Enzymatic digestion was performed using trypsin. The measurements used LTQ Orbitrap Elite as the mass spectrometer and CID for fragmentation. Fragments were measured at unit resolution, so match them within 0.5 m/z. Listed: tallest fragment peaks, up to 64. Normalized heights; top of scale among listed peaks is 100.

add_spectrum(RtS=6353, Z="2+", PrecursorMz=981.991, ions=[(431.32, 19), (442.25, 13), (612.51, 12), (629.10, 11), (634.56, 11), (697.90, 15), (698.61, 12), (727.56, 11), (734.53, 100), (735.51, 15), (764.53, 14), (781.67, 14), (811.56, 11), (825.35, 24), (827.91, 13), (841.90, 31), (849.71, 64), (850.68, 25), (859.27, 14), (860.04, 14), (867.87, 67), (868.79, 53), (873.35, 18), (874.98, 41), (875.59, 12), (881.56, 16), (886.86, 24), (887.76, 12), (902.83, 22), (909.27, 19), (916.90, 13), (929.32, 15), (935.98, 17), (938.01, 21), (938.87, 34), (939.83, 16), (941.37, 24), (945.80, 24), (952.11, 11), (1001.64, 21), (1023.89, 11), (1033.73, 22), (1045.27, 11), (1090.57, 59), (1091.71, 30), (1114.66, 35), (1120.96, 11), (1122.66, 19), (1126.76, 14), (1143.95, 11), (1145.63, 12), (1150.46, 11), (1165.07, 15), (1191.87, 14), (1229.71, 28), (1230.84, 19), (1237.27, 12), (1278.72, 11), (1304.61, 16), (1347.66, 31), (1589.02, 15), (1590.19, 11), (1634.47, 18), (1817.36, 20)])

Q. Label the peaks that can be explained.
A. 734.53 -> y6; 849.71 -> y7 +D; 1033.73 -> y9 +AL; 1090.57 -> y10 +G; 1191.87 -> y11 +T; 867.87 -> y16²⁺; 1001.64 -> b10; 1114.66 -> b11 +L; 1229.71 -> b12 +D; 1589.02 -> b15 +PYV; 735.51 -> y6 M+1; 850.68 -> y7 M+1; 1091.71 -> y10 M+1; 1230.84 -> b12 M+1; 1590.19 -> b15 M+1

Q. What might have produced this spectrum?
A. DLPSMDLTGALDPYVEVK
ID confidence: strong, 90%
Alternative assignments: DLPTMDVTGALDPYVEVK (very weak, 5%)

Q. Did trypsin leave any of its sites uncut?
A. No missed cleavages.